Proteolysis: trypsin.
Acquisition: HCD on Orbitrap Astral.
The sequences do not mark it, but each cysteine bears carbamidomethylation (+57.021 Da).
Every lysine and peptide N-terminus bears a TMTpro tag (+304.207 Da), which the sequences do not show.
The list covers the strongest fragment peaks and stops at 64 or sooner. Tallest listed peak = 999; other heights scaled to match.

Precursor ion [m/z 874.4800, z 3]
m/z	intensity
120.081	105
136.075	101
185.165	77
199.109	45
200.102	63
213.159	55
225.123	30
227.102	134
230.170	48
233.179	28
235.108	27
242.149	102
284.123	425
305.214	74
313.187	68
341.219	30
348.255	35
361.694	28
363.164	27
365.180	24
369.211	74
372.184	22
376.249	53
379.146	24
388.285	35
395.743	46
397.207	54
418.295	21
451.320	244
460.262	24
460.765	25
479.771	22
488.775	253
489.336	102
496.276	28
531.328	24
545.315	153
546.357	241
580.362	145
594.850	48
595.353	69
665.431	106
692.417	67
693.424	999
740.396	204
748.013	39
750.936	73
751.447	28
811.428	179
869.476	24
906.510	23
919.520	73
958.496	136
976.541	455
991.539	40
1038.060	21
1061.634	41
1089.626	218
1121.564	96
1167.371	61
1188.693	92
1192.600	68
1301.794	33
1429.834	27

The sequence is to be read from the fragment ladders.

Taking the precursor at m/z 874.4800 with its charge of 3+, we get a neutral mass of 2620.418 Da.

Reading from the C-terminal end, the y series starts at water plus a proton (19.018):
y1 451.320: +432.302 = K(+304.21)
y2 580.362: +129.042 = E
y3 740.396: +160.034 = C(+57.02)
y4 811.428: +71.032 = A
y5 958.496: +147.068 = F
y6 1121.564: +163.068 = Y
y7 1192.600: +71.036 = A
Remainder from the last y ion to MH+: 1428.83 = a gap, not read here

b-ion ladder, read starting at the N-terminus, from a single proton (1.007):
b1 376.249: +375.242 = A with the terminal +304.21
b2 489.336: +113.087 = L/I
b3 546.357: +57.021 = G
b4 693.424: +147.067 = F
b6 919.520: +226.096 = a gap that fits E + P (order open)
b7 976.541: +57.021 = G
b8 1089.626: +113.085 = L/I
b9 1188.693: +99.067 = V
b11 1429.834: +241.141 = a gap that fits L/I + Q (order open)

Result: ALGF[226.096]GLV[241.141]AYFACEK, incomplete where a mass is shown. Any L could be I.

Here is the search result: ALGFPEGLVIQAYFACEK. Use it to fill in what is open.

226.096 Da is PE, whose residues add up to 226.095.
241.141 Da is IQ, whose residues add up to 241.143.
Calculated mass 2620.422 Da; observed 2620.418 Da.

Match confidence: almost certain, 99%
Ion assignments: b4 693.424 | b7 976.541 | internal-PEG 284.123 | y1 451.320 | b3 546.357 | b8 1089.626 | y3 740.396 | y4 811.428 | y2 580.362 | y5 958.496 | internal-PE 227.102 | a4 665.431 | imm(F) 120.081 | b2 489.336 | internal-IQ 242.149 | imm(Y) 136.075 | y6 1121.564 | b9 1188.693 | internal-LV-CO 185.165 | intact tag 305.214 | b6 919.520 | internal-IQA 313.187 | y7 1192.600 | internal-QA 200.102 | internal-LV 213.159 | internal-PEGL 397.207 | b1 376.249 | internal-PE-CO 199.109 | a8 1061.634 | a1 348.255 | internal-VIQ 341.219 | y3-H2O++ 361.694 | internal-PEGLV 496.276 | b11 1429.834 | internal-AY 235.108 | internal-QAY 363.164 | internal-FAC 379.146